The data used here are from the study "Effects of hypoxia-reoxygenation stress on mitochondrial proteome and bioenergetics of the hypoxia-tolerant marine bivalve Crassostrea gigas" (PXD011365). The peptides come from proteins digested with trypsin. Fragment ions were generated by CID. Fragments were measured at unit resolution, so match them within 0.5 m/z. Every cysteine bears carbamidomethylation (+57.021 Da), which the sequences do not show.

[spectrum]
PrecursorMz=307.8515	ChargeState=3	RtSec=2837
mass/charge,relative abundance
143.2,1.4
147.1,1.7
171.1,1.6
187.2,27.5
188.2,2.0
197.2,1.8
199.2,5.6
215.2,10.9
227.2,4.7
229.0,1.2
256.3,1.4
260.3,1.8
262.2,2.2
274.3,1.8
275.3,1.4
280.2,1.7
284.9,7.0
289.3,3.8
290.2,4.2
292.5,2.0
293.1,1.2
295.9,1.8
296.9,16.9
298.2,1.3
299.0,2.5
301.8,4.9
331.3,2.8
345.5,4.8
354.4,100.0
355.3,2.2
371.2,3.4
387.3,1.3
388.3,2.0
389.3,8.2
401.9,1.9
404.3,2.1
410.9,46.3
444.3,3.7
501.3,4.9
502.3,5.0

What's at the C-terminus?
It is lysine (K).

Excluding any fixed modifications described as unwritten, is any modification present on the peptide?
No modifications to list.

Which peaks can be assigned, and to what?
y5^2 at 296.9 | y6^2 +D at 354.4 | y7^2 +L at 410.9 | b2 +TL at 215.2 | a2 at 187.2

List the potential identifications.
TLDGFIKK 99%

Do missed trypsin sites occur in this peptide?
1, namely after K7.

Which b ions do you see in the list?
b2.

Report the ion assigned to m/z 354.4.
You are looking at y6^2 at m/z 354.4, which corresponds to the last 6 residues (DGFIKK), charge 2+.

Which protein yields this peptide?
Dynamin-type G domain-containing protein (A0A8W8K731), residues 754 to 761; the same sequence is also encoded elsewhere (other genes: 1).